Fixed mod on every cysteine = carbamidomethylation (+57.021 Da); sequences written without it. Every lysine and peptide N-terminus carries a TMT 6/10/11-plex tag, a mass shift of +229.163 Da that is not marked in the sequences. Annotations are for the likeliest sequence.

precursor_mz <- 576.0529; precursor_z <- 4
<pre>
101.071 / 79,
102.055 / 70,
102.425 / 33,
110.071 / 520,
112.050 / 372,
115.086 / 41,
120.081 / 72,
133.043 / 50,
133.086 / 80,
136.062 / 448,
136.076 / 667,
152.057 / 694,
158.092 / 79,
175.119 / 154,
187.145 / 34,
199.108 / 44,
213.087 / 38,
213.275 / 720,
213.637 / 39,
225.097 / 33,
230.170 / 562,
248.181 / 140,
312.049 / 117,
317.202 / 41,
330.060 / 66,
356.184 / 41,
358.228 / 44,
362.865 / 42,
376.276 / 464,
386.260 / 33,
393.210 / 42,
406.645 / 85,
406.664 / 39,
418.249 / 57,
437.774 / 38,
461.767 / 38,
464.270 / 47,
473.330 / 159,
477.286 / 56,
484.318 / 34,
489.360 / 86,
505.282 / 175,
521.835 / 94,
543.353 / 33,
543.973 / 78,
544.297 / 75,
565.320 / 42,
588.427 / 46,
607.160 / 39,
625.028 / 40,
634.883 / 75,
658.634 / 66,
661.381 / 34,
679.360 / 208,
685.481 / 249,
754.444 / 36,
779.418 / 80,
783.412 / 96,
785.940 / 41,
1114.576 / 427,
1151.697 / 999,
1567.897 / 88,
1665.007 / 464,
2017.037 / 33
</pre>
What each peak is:
376.276: y1 +K
489.360: y2 +I
588.427: y3 +V
685.481: y4 +P
317.202: b1 +S
464.270: b2 +F
565.320: b3 +T
679.360: b4 +N
110.071: imm(H)
120.081: imm(F)
136.076: imm(Y)
230.170: cleaved tag
Candidate: SFTNYSGGYSADHPVIK
ID confidence: high, 99%
PTMs: only the fixed ones; Theoretical neutral mass: 2300.1843 Da; Precursor mass error: -0.8 ppm; Cleavages seen: 8 of 16; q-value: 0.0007; Protein match: Ubiquitin-protein ligase E3C (UBE3C, Q15386); Observed mass: 2300.182 Da; Residues the ladder does not order: Y5-H13

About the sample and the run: Taxon: Homo sapiens. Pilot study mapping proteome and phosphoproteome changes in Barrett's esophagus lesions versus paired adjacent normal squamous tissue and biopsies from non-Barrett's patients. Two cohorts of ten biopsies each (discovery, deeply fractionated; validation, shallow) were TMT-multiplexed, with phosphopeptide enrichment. Cleavage enzyme: trypsin. The spectra were recorded on Q Exactive HF-X. Processing: isotope clusters collapsed and converted to charge 1; other peaks left as measured.